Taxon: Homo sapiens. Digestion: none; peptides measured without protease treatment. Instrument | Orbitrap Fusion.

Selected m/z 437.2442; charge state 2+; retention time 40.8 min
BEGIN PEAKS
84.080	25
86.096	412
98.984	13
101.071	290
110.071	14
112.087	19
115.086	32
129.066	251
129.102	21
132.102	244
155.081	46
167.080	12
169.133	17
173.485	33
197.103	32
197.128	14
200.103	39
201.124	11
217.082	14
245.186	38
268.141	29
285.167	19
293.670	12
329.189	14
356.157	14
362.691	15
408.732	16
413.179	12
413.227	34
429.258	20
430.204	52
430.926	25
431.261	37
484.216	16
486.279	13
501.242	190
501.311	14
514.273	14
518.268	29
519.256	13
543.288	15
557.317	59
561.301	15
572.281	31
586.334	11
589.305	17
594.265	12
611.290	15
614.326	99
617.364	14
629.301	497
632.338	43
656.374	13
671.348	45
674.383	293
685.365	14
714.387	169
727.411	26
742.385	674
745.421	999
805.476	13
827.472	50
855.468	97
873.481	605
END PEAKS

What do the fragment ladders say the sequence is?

The precursor at m/z 437.2442, charge 2+, has a neutral mass of 872.474 Da.

The y series is read from the C-terminus and starts from water plus a proton (19.018):
y1 132.102: +113.084 = L/I
y2 245.186: +113.084 = L/I
y 617.364: +372.178 = a gap consistent with W + W
y 674.383: +57.019 = G
y 745.421: +71.038 = A
Beyond the last y ion, up to the whole peptide (MH+): 128.06 = a gap consistent with Q, or A + G

Series: b; read from: N-terminus; start: a proton (1.007):
b 129.066: +128.059 = a gap consistent with Q, or A + G
b 200.103: +71.037 = A
b 413.227: +213.124 = a gap consistent with G + R, or N + V
b 514.273: +101.046 = T
b 629.301: +115.028 = D
b 742.385: +113.084 = L/I
MH+ less water exceeds the last b ion by 113.09, corresponding to L/I

Given the precursor mass, the b ion at 413.227 and the y ion at 617.364 break bonds that are 156.10 apart: R

Sequence with mass gaps: {128.059}AGRTDLL. L = Leu or Ile.

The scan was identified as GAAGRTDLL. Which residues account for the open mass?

GA accounts for the 128.059 gap (calc. 128.059).
The whole peptide comes to 872.472 Da, against 872.474 measured.

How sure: near certain, 99%
Fragment ions: 86.10 [L/I immonium]; 101.07 [a2]; 112.09 [R-NH3 immonium]; 129.07 [b2]; 132.10 [y1]; 200.10 [b3]; 217.08 [internal-TD]; 245.19 [y2]; 285.17 [internal-AGR]; 362.69 [b8-H2O++]; 408.73 [y8++]; 413.23 [b5]; 430.20 [internal-GRTD]; 486.28 [a6]; 514.27 [b6]; 611.29 [b7-H2O]; 617.36 [y5]; 629.30 [b7]; 656.37 [y6-H2O]; 674.38 [y6]; 714.39 [a8]; 727.41 [y7-H2O]; 742.39 [b8]; 745.42 [y7]; 873.48 [parent]